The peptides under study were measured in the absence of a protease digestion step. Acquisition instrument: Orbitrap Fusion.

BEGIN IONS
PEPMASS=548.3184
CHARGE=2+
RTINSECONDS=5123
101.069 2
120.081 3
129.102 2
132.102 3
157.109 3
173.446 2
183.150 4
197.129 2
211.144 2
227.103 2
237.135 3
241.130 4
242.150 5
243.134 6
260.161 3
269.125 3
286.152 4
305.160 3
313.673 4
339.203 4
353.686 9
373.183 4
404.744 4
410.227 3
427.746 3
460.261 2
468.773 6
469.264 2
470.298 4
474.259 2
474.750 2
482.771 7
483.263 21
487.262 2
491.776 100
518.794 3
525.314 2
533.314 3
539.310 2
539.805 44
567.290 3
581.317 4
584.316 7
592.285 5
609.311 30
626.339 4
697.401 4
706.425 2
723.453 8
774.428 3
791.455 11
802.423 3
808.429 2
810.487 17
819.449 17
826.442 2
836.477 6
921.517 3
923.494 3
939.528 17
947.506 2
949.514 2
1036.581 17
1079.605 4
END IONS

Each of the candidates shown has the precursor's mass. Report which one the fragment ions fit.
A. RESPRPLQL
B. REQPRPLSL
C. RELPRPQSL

Option A, RESPRPLQL.

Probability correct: 99%
Identified fragments:
ion	m/z
y1	132.102
y2	260.161
y4	470.298
y6	723.453
y7	810.487
y8	939.528
b2	286.152
b3	373.183
b5	626.339
b5^2	313.673
b7	836.477
b8^2	482.771
y2-18	242.150
y2-17	243.134
y6-17	706.425
y8-18	921.517
b2-17	269.125
b5-17	609.311
b5-17^2	305.160
b6-17^2	353.686
b7-17	819.449
b7-17^2	410.227
b8-17	947.506
b8-17^2	474.259
p-18^2	539.310
p-17^2	539.805
internal-PL-28	183.150
internal-PL	211.144
internal-PLQ	339.203